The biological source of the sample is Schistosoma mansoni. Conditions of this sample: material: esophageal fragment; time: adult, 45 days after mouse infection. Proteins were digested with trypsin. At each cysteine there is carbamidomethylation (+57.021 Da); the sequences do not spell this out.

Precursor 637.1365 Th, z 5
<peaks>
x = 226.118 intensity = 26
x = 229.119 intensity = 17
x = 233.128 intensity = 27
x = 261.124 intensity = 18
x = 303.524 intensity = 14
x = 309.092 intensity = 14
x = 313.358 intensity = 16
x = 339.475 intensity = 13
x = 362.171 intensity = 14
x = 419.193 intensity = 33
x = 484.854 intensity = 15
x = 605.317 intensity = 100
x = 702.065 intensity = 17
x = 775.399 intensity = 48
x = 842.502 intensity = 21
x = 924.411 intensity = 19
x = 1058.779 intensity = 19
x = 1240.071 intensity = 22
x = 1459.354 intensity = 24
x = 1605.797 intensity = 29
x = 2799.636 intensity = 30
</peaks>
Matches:
#1 LDKPYTGVIDCTLRTFRQEGLLPFWR	60%
Precursor neutral mass: 3180.646 Da
Interpreted peaks:
y4	605.317
b2	229.119
b7	775.399
int. PYT	362.171
int. PYTG	419.193